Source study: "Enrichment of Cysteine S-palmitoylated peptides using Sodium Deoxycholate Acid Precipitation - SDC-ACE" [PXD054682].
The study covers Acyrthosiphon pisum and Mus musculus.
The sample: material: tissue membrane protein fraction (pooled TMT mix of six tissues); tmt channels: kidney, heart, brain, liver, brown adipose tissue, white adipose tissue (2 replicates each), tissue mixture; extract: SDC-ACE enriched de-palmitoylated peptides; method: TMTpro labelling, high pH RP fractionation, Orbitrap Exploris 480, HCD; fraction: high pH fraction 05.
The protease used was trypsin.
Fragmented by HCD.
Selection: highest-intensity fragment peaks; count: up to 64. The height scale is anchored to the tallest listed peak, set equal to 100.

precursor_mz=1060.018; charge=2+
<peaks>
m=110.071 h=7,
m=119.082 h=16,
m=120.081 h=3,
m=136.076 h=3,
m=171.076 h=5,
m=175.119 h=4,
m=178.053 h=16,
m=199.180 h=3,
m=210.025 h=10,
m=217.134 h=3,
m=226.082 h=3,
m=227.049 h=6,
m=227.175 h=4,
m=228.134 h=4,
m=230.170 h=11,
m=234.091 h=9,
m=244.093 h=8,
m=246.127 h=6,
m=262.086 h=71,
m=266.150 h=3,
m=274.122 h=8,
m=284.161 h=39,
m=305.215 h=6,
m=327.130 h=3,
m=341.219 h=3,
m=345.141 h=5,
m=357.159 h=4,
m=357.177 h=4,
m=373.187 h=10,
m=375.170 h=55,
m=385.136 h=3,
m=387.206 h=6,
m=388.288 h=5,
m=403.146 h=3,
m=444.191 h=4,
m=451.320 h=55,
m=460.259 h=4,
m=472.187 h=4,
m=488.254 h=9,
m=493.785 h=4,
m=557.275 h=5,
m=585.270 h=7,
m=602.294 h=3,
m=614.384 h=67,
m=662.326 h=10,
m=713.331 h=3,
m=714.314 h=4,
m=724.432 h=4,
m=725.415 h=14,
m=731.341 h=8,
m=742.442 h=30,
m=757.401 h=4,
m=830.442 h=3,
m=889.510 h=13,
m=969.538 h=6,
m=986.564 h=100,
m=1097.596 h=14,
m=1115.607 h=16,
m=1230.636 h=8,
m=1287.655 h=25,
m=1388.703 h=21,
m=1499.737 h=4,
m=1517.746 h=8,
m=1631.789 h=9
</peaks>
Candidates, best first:
1) TC(+57.02)LLNETGDEPFQYK(+304.21) 99%
PTMs: carbamidomethylation on C2 and a TMTpro tag on K15
Calculated monoisotopic mass: 2118.0264 Da
Share of listed intensity explained: 80%
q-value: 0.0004
Measured neutral mass: 2118.021 Da
Residues whose order the peaks leave open: T1-C2
Marked peaks: {"120.081": "F immonium", "136.076": "Y immonium", "199.180": "internal LL-28", "226.082": "internal NE-18", "227.175": "internal LL", "228.134": "internal LN", "234.091": "a2", "244.093": "internal NE", "246.127": "internal C(+57.02)L-28", "262.086": "b2", "274.122": "internal C(+57.02)L", "305.215": "cleaved tag", "327.130": "internal NET-18", "341.219": "internal LLN", "345.141": "internal NET", "357.159": "b3-18", "357.177": "internal LNE", "373.187": "internal PFQ", "375.170": "b3", "387.206": "internal C(+57.02)LL", "403.146": "internal ETGD", "451.320": "y1", "460.259": "a4", "488.254": "b4", "585.270": "b5-17", "602.294": "b5", "614.384": "y2", "713.331": "b6-18", "714.314": "b6-17", "724.432": "y3-18", "725.415": "y3-17", "731.341": "b6", "742.442": "y3", "889.510": "y4", "969.538": "y5-17", "986.564": "y5", "1097.596": "y6-18", "1115.607": "y6", "1230.636": "y7", "1287.655": "y8", "1388.703": "y9", "1499.737": "y10-18", "1517.746": "y10", "1631.789": "y11"}